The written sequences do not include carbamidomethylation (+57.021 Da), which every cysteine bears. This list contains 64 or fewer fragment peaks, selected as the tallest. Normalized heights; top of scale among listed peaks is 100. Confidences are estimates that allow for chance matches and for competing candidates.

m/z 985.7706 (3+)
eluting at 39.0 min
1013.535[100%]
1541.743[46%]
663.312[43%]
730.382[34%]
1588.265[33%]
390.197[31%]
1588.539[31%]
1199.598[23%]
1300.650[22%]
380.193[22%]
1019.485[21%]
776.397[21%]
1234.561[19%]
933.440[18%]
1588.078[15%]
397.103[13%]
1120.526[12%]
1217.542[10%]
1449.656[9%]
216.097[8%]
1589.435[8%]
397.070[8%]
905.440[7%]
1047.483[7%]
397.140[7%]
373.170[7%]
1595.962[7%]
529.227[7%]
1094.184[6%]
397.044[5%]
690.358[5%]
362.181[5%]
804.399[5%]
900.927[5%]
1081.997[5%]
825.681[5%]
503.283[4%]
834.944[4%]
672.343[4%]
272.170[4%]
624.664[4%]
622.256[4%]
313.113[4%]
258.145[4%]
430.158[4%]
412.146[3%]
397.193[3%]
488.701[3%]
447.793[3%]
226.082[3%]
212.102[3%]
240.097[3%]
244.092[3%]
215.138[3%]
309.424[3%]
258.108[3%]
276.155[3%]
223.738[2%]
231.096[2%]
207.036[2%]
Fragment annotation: 215.14 a2+, 258.15 y2-H2O+, 276.16 y2+, 362.18 b3-H2O+, 373.17 y3-NH3+, 380.19 b3+, 390.20 y3+, 503.28 y4+, 663.31 y5+, 672.34 b6-H2O+, 690.36 b6+, 776.40 y6+, 804.40 b7+, 905.44 y7+, 933.44 b8+, 1019.49 y8+, 1047.48 b9+, 1120.53 y9+, 1217.54 y10-NH3+, 1234.56 y10+, 1449.66 y12+
Leading candidate: EIHPNVNENNDTESQNTNELCINEK (confidence 99%)
Modified residues: only the fixed ones
Elemental formula: C118H187N37O50S
Monoisotopic mass: 2954.2948 Da
Explained intensity: 37%
Bonds covered: 15 of 24
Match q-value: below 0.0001
Protein match: Putative rhoptry associated membrane antigen (A0A3Q0KHA7)
Residues: 96-120
Measured neutral mass: 2954.290 Da

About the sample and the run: Derived from Schistosoma mansoni. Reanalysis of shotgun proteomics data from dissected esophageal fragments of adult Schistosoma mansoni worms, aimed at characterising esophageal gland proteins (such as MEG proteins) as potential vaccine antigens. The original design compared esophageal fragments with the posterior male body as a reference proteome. Experimental condition: material: esophageal fragment of adult worm; time: adult, 45 days after mouse infection. Digestion: trypsin. Instrument = Q Exactive HF.